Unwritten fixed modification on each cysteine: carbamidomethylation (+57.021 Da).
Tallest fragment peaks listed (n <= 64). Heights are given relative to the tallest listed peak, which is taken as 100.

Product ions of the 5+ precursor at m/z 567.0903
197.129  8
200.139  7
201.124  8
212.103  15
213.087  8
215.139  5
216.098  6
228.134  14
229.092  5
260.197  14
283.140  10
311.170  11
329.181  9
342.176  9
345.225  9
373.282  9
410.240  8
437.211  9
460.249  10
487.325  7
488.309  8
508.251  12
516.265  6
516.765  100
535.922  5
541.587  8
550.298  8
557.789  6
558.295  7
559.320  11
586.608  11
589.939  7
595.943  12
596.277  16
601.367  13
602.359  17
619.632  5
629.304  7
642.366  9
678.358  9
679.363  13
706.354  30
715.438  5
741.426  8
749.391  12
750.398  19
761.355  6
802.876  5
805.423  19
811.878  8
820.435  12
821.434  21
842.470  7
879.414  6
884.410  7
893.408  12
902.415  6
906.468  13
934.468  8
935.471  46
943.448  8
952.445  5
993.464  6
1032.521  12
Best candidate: ETLEFHHDKHHQTYVTNLNNLIK (low)
Assignments:
mz,ion
213.087,b2-H2O+
260.197,y2+
373.282,y3+
487.325,y4+
601.367,y5+
761.355,b12-H2O++
811.878,b13-H2O++
893.408,b14-H2O++
902.415,b14++
993.464,b16-H2O++
Likely co-fragmented peptide: VPNAAQIFDR, charge 2, m/z 565.80; its peaks: b2+ 197.129, b3+ 311.170, y3+ 437.211, y4+ 550.298, y5+ 678.358, y6+ 749.391, y7+ 820.435

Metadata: The biological material was derived from Cupriavidus metallidurans CH34. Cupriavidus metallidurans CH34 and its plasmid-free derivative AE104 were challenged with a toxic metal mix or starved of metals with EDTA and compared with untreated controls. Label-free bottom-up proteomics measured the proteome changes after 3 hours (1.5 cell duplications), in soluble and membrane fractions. Recorded for this sample: medium: Tris-buffered mineral salt medium with sodium gluconate. Digestion: trypsin. MS2 spectra: HCD, acquired on Orbitrap Exploris 480.